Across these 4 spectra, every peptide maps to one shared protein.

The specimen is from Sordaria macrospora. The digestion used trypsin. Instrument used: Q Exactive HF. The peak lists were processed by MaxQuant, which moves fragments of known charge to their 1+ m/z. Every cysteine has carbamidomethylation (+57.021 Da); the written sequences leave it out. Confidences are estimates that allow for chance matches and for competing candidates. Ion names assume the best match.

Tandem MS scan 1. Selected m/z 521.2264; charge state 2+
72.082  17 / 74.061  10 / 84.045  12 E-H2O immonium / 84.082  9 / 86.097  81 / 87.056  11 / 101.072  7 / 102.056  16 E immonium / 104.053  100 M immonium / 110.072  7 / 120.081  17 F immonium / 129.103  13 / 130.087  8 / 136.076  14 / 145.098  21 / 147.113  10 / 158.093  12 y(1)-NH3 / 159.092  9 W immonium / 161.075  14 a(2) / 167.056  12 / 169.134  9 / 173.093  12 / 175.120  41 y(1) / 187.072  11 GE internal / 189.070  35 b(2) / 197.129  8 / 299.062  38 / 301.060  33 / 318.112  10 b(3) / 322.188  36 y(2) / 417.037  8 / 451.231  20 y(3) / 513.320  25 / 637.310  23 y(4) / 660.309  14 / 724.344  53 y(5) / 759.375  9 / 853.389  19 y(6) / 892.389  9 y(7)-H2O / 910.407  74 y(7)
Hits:
* MGESWEFR - 0.99

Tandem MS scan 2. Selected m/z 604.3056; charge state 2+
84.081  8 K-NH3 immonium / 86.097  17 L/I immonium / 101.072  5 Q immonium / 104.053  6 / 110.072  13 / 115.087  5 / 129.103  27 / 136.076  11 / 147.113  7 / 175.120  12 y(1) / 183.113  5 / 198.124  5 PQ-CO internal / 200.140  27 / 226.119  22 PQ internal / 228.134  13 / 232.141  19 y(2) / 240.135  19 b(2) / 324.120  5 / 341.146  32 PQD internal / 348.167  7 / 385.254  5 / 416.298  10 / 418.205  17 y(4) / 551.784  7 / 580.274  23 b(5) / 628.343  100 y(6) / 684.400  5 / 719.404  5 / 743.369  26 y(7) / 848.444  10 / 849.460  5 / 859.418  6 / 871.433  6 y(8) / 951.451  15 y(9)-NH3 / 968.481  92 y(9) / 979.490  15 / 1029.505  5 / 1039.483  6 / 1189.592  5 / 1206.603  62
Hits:
* [Gln->pyro-Glu]-QKPQDPIGEGR - 0.99

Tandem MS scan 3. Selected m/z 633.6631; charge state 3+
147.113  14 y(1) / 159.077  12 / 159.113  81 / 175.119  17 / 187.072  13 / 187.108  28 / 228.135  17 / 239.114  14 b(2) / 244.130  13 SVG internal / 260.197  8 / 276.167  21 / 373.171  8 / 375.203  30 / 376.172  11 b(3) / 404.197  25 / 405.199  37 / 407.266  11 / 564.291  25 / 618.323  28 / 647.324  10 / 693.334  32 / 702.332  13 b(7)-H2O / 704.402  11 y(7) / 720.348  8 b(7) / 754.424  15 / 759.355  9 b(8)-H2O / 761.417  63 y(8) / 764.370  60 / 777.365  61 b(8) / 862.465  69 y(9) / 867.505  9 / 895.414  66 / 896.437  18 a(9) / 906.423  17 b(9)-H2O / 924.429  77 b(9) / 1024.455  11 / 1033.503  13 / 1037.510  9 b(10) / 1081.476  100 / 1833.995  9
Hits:
* THHGTSVGFLTGATNSLAK - 0.99

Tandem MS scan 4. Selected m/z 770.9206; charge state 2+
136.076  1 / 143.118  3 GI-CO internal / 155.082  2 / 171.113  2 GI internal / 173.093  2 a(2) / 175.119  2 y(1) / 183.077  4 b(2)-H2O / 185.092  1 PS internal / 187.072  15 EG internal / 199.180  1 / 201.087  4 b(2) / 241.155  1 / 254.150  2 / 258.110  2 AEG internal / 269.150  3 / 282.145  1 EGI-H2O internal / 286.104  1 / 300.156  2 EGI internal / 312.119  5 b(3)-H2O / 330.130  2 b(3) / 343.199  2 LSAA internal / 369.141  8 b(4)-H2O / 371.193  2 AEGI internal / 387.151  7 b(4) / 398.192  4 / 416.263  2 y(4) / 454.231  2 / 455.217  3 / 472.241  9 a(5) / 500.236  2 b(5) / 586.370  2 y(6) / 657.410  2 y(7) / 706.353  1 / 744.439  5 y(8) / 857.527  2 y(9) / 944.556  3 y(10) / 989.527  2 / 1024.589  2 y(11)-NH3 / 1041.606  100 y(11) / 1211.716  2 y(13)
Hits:
* EAEGIPSLSAAVGALR - 0.99

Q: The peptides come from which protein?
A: Amidohydrolase-related domain-containing protein (SMACR_09539, A0A8S9A0V4).

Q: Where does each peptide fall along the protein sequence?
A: QKPQDPIGEGR (84-94), MGESWEFR (304-311), THHGTSVGFLTGATNSLAK (689-707), EAEGIPSLSAAVGALR (727-742).

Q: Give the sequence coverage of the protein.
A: 54 of 955 amino acid residues (6%).